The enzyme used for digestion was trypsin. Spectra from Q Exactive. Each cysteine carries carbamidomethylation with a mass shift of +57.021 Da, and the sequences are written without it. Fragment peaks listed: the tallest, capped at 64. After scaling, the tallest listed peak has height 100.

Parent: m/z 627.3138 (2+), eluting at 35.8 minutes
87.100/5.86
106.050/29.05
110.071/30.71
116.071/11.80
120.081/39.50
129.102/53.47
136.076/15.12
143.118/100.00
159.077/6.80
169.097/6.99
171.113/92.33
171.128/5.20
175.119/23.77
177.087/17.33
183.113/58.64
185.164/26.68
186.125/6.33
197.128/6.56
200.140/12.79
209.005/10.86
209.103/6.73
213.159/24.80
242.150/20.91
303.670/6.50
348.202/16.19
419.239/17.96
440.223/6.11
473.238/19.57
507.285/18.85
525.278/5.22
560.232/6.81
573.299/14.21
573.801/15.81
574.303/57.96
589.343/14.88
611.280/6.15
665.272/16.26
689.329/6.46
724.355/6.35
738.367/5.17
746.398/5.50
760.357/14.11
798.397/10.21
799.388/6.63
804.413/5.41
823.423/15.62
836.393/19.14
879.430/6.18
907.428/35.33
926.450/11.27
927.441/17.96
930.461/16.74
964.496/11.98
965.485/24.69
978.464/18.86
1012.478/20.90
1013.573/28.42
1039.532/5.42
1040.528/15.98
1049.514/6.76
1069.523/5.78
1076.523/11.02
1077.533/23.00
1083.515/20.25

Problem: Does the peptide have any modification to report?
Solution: No reportable modification.

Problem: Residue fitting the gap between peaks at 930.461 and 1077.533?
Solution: The peaks are 147.072 apart, matching phenylalanine (F) with residue mass 147.068.

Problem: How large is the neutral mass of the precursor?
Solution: That works out to 1252.613 Da: (m/z − 1.00728) × 2.

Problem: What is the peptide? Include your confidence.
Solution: AVAPLHPEDFAS
ID confidence: 0.99
Not ruled out: none

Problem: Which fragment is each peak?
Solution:
- y1, 106.050
- immonium H, 110.071
- immonium F, 120.081
- a2, 143.118
- y2-H2O, 159.077
- b2, 171.113
- y2, 177.087
- b3, 242.150
- PLH internal, 348.202
- APLH internal, 419.239
- PEDFA internal, 560.232
- b6, 589.343
- y6, 665.272
- PLHPED internal, 689.329
- b9, 930.461
- y9, 1012.478
- b10, 1077.533
- y10, 1083.515

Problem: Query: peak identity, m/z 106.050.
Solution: m/z 106.050 is due to y1, that is, the last residue (S), charge 1+.

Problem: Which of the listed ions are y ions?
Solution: y1, y2, y6, y9 and y10.